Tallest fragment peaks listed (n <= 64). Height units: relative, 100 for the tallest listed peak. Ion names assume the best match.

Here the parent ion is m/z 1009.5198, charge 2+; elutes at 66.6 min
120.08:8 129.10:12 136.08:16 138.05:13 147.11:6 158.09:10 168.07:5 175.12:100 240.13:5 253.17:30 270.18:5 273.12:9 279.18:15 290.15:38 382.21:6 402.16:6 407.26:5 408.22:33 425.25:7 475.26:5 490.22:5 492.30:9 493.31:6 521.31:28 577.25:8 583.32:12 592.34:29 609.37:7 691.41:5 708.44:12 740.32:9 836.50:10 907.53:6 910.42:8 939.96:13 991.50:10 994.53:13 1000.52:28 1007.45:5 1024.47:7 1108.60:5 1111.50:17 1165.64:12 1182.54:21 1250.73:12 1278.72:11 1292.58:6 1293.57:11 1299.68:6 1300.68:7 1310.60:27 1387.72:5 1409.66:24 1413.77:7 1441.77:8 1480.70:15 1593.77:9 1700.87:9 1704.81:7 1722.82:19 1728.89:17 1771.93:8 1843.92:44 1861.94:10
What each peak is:
175.12	y1 +R
290.15	y2 +D
490.22	y4 +AE
577.25	y5 +S
740.32	y6 +Y
910.42	y8 +GI
1024.47	y9 +N
1111.50	y10 +S
1182.54	y11 +A
1310.60	y12 +Q
1409.66	y13 +V
1480.70	y14 +A
1593.77	y15 +L
1722.82	y16 +E
939.96	y17^2+ +R
425.25	b3 +(+26)-IRE
609.37	b5 +LA
708.44	b6 +V
836.50	b7 +Q
907.53	b8 +A
1108.60	b10 +SN
1165.64	b11 +G
583.32	b11^2+
1278.72	b12 +I
1441.77	b13 +Y
1728.89	b16 +SAE
1843.92	b17 +D
158.09	y1-17
273.12	y2-17
402.16	y3-17
1007.45	y9-17
1292.58	y12-18
1293.57	y12-17
1704.81	y16-18
279.18	b2-17
408.22	b3-17
521.31	b4-17
592.34	b5-17
691.41	b6-17
1000.52	precursor-18^2+
136.08	immonium Y
Peptide call: (+26)-IRELAVQASNGIYSAEDR (90%)
Mods: an acetaldehyde adduct on the N-terminus
Matched intensity: 77%
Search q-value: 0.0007
Protein: Flagellin (TDE_1477, Q73MN1)
Residues: 90-107
Species: Treponema denticola
Precursor neutral mass: 2017.025 Da

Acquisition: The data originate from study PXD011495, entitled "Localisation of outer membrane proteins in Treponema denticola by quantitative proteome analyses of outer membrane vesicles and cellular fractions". Taxonomy: Treponema denticola ATCC 35405. Recorded for this sample: strain: ATCC 35405. Proteins were digested with trypsin. The mass spectrometer was Q Exactive.